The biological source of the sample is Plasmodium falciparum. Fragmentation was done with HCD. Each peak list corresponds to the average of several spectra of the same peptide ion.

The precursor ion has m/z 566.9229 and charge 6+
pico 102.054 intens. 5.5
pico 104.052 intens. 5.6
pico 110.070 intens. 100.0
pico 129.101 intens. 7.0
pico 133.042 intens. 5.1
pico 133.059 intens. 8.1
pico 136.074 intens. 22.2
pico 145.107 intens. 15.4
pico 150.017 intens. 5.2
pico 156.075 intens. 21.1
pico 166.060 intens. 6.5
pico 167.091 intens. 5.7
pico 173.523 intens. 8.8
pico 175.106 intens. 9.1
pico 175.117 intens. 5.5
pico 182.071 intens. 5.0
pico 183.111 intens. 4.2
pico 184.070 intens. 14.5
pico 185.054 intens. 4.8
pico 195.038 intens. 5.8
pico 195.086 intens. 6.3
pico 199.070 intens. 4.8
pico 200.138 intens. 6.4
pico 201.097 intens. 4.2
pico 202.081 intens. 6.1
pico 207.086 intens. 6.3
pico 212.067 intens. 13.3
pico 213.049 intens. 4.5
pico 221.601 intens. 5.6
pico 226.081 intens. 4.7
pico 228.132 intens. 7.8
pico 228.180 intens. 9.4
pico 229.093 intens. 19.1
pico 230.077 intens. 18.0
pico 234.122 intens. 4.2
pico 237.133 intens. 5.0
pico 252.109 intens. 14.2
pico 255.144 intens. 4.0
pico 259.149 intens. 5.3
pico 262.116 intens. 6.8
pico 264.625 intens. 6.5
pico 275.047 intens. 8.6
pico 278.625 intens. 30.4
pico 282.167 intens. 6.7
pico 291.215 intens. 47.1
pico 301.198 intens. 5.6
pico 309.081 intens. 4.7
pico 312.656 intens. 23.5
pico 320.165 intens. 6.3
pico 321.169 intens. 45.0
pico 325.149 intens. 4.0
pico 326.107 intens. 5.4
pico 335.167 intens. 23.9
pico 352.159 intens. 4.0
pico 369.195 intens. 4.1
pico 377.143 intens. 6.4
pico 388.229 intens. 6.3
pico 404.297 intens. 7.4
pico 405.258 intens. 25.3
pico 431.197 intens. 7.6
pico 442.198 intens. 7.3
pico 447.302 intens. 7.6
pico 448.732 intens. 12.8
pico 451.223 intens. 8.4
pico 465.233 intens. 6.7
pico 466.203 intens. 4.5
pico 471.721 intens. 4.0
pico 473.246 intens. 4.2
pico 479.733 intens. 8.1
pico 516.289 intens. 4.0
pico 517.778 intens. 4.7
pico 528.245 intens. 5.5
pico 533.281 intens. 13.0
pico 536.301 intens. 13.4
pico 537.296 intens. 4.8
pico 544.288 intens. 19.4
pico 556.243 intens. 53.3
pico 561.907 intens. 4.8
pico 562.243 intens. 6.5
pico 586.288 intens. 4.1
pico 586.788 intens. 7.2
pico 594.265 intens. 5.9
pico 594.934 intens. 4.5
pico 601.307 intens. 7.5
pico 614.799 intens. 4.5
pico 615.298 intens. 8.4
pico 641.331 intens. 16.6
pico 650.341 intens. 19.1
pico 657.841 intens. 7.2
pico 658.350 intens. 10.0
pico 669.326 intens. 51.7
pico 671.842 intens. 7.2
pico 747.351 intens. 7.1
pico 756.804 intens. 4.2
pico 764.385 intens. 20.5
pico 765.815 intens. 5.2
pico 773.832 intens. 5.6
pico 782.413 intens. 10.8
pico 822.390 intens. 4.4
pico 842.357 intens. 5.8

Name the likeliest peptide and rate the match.
[iTRAQ4plex]-HC[Carbamidomethyl]NIINNNNFNDVHNNMNDGHNNMNK[iTRAQ4plex]
Match confidence: secure

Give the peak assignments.
104.052: immonium M; 110.070: immonium H; 133.042: immonium C(cam); 145.107: whole tag; 167.091: internal-GH-CO; 195.086: internal-GH; 200.138: internal-NI-CO; 201.097: internal-NN-CO; 202.081: internal-ND-CO; 221.601: b2++; 228.132: internal-NI; 229.093: internal-NN; 230.077: internal-ND; 234.122: internal-NF-CO; 237.133: internal-VH; 252.109: internal-HN; 262.116: internal-NF; 278.625: b3++; 282.167: b1; 291.215: y1; 320.165: y7+++; 335.167: b4++; 352.159: internal-DVH; 377.143: internal-FND; 388.229: y2-NH3; 405.258: y2; 442.198: b2; 448.732: b6++; 451.223: y6++; 466.203: internal-NDVH; 479.733: y7++; 528.245: a3; 536.301: y3; 537.296: y3 13C; 556.243: b3; 561.907: y13+++; 562.243: y13+++ 13C; 594.265: y9++; 594.934: y14+++; 641.331: a4; 650.341: y4; 669.326: b4; 747.351: y5-NH3; 764.385: y5; 773.832: y12++; 782.413: b5; 842.357: y13++